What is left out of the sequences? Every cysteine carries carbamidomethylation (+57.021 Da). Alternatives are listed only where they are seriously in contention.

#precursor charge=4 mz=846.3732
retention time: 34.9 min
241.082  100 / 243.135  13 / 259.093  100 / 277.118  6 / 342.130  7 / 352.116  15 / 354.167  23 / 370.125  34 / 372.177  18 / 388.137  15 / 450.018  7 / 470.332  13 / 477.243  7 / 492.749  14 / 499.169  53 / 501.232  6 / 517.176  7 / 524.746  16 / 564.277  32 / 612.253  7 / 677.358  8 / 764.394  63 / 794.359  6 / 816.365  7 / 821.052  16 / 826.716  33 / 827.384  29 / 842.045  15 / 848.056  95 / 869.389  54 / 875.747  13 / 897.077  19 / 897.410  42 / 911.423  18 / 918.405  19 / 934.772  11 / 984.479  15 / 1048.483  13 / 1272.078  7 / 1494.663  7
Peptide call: EEEELFPESERPEM[+15.9949]LSEQEHM[+15.9949]SISGSSAR
Match confidence: 90%
Modifications: oxidation on M14 and oxidation on M21
Elemental formula: C138H216N38O57S2
Mass error: +0.7 ppm
Cleavages seen: 11 of 28
From protein: Poly(U)-binding-splicing factor PUF60 (PUF60, Q9UHX1)
Protein positions: 420-448
Organism: Homo sapiens
Measured neutral mass: 3381.464 Da
Residues whose order the peaks leave open: P7-E19, G25-R29
Ions assigned: 241.08 -> b2-H2O+; 243.14 -> internal-EL; 259.09 -> b2+; 354.17 -> internal-EEL-H2O; 370.13 -> b3-H2O+; 372.18 -> internal-EEL; 388.14 -> b3+; 477.24 -> y5+; 492.75 -> y10-CH4SO++; 499.17 -> b4-H2O+; 517.18 -> b4+; 524.75 -> y10++; 564.28 -> y6+; 612.25 -> b5-H2O+; 677.36 -> y7+; 764.39 -> y8+; 869.39 -> y23+++; 911.42 -> y9+; 918.41 -> y24+++; 1048.48 -> y10+

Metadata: The sample was prepared from Homo sapiens. Recorded for this sample: strain: Flp-In T-REx HEK293; material: cell lysate; genotype: stable expression of EGFP-CALCOCO1; treatment: bait: EGFP-CALCOCO1; extract: GFP immunoprecipitate. enzyme=trypsin. Acquired on Q Exactive with HCD.